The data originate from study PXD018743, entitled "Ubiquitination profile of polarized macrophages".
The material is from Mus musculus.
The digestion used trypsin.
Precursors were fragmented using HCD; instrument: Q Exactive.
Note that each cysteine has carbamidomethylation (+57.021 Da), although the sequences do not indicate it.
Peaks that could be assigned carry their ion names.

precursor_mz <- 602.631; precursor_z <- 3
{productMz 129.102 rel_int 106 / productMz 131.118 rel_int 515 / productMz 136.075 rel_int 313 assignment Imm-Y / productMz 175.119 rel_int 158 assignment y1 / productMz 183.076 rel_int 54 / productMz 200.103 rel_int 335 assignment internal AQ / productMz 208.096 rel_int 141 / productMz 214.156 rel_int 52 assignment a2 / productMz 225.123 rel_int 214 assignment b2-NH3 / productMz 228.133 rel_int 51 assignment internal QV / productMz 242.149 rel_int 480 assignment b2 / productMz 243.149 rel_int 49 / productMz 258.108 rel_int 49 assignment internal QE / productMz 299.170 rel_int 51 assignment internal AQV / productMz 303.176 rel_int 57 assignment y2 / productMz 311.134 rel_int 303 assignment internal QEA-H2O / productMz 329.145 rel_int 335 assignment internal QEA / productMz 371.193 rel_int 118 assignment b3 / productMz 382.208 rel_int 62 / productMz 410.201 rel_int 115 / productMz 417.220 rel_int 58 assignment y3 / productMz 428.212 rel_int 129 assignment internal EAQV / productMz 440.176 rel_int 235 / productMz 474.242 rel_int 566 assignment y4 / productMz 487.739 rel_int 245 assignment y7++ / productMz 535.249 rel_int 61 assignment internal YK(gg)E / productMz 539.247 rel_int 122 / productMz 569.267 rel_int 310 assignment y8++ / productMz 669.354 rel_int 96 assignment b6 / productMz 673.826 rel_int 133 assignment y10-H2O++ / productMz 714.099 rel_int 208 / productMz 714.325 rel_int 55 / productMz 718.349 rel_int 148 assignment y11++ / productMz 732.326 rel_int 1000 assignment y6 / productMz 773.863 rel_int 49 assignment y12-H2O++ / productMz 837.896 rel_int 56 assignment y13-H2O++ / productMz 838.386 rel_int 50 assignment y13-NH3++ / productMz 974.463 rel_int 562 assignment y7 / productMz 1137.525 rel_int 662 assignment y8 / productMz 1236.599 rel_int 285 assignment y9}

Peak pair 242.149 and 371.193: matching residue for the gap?
Observed 129.044, residue mass 129.043, matched to glutamate (E).

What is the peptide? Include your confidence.
1) LQEAQVYK(gg)EEGNQR - very high, 99%

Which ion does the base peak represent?
The annotation at m/z 732.326 is y6, which stands for the last 6 residues (EEGNQR), charge 1+.

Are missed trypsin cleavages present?
Count: 0.